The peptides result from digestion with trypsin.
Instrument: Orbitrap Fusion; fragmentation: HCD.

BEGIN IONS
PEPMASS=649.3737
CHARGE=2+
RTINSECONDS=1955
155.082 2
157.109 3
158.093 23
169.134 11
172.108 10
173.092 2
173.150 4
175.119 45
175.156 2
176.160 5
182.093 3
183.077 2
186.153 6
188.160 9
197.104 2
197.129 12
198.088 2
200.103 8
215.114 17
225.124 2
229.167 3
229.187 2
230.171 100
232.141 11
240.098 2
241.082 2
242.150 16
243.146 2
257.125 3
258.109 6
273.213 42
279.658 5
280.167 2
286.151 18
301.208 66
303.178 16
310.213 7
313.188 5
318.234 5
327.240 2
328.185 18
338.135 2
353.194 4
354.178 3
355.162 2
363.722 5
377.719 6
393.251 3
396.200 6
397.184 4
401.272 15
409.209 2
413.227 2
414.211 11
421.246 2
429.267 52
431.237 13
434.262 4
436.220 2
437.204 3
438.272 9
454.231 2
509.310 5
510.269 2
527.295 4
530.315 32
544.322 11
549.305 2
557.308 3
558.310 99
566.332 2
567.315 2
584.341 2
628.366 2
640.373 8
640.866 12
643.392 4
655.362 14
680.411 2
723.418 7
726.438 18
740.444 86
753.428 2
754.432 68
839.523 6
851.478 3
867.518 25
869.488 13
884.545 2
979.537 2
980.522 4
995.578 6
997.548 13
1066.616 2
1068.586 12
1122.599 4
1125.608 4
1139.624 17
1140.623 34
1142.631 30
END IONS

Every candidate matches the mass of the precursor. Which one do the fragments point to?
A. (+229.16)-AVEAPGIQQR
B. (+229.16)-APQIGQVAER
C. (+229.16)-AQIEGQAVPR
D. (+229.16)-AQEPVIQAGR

The answer is D, (+229.16)-AQEPVIQAGR. The number of matched b and y ions is 9 for A, 3 for B, 5 for C and 17 for D.

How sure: confident
Fragment annotation: 175.119 = y1 | 232.141 = y2 | 303.178 = y3 | 431.237 = y4 | 544.322 = y5 | 643.392 = y6 | 740.444 = y7 | 869.488 = y8 | 997.548 = y9 | 301.208 = b1 | 429.267 = b2 | 558.310 = b3 | 655.362 = b4 | 754.432 = b5 | 867.518 = b6 | 995.578 = b7 | 1066.616 = b8 | 157.109 = y1-H2O | 158.093 = y1-NH3 | 215.114 = y2-NH3 | 286.151 = y3-NH3 | 413.227 = y4-H2O | 414.211 = y4-NH3 | 527.295 = y5-NH3 | 723.418 = y7-NH3 | 851.478 = y8-H2O | 979.537 = y9-H2O | 980.522 = y9-NH3 | 273.213 = a1 | 401.272 = a2 | 530.315 = a3 | 726.438 = a5 | 839.523 = a6 | 640.373 = prec-H2O(2+) | 640.866 = prec-NH3(2+) | 169.134 = internal-PV-CO | 172.108 = internal-QA-CO | 197.129 = internal-PV | 200.103 = internal-QA | 240.098 = internal-QE-H2O | 242.150 = internal-IQ | 257.125 = internal-QAG | 258.109 = internal-QE | 310.213 = internal-PVI | 313.188 = internal-IQA | 355.162 = internal-QEP | 438.272 = internal-PVIQ | 454.231 = internal-QEPV | 509.310 = internal-PVIQA | 566.332 = internal-PVIQAG | 230.171 = cleaved tag